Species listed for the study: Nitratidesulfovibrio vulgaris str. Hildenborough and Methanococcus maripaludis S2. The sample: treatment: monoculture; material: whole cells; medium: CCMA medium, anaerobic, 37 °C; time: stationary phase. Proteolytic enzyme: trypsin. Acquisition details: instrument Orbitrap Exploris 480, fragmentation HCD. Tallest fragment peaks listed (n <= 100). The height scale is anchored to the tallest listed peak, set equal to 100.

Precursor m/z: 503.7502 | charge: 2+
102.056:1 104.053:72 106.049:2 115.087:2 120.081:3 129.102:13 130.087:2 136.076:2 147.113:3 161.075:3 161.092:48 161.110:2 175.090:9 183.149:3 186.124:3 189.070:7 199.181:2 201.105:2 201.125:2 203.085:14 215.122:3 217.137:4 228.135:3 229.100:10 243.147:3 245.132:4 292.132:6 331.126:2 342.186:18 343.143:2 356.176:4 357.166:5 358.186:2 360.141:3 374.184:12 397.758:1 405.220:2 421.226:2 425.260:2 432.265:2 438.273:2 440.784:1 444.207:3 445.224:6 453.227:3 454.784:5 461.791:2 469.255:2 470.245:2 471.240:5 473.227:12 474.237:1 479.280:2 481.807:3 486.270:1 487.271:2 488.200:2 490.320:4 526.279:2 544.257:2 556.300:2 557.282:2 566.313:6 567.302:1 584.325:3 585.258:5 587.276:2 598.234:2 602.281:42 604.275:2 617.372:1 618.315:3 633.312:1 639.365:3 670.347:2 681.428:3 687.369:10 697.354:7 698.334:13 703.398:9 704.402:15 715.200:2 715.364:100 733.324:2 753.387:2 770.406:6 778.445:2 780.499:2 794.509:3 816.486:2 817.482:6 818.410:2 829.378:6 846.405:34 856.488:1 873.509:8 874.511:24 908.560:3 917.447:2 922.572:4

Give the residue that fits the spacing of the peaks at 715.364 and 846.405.
Measured gap 131.041 versus residue mass 131.040: a match to methionine (M).

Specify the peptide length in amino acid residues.
The peptide is 9 residues long.

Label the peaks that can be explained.
161.092: y2 +AA | 292.132: y3 +M | 405.220: y4 +I | 633.312: y6 +PM | 243.147: b2 +KN | 374.184: b3 +M | 471.240: b4 +P | 602.281: b5 +M | 715.364: b6 +I | 358.186: b6^2 | 846.405: b7 +M | 917.447: b8 +A | 356.176: b3-H2O | 453.227: b4-H2O | 585.258: b5-NH3 | 697.354: b6-H2O | 698.334: b6-NH3 | 829.378: b7-NH3 | 687.369: a6 | 818.410: a7 | 175.090: MA-CO internal | 201.105: MP-CO internal | 203.085: MA internal | 217.137: MI-CO internal | 229.100: MP internal | 245.132: MI internal | 342.186: PMI internal | 343.143: NMP internal | 360.141: MPM internal | 473.227: MPMI internal | 104.053: imm(M)

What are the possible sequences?
KNMPMIMAA (near certain)